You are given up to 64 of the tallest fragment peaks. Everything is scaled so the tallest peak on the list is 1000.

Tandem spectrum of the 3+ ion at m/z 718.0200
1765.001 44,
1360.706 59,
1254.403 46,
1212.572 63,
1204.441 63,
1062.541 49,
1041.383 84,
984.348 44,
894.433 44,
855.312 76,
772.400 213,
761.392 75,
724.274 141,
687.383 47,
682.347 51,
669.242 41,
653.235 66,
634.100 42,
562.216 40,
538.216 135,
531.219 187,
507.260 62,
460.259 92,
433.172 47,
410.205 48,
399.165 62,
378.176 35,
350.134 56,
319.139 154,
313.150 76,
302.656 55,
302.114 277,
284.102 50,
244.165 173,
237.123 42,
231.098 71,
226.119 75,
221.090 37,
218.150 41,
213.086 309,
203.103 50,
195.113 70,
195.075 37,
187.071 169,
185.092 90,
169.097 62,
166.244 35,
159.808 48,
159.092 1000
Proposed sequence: SPQPPPPAPAPARDELPDWN (0.90)
Mods: none | Molecular formula: C97H142N26O30 | Theoretical neutral mass: 2151.0385 Da | Precursor error: -0.2 ppm | From protein: Neurosecretory protein VGF (VGF, O15240) | Precursor neutral mass: 2151.038 Da | Termini: one end was not made by the enzyme
Fragment assignments:
319.139 y2
531.219 y4
1212.572 y10
185.092 b2
313.150 b3
410.205 b4
507.260 b5
772.400 b8
302.114 y2-NH3
169.097 internal PA
195.113 internal PP
213.086 internal PD
226.119 internal PQ
399.165 internal PDW
460.259 internal PPPPA
159.092 imm W

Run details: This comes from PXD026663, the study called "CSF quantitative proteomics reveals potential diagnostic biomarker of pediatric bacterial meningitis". Origin (species): Homo sapiens. Sample details: material: cerebrospinal fluid. Digestion enzyme: trypsin. Recorded on Q Exactive. Fragments with a clear isotope pattern were recalculated as singly charged ions.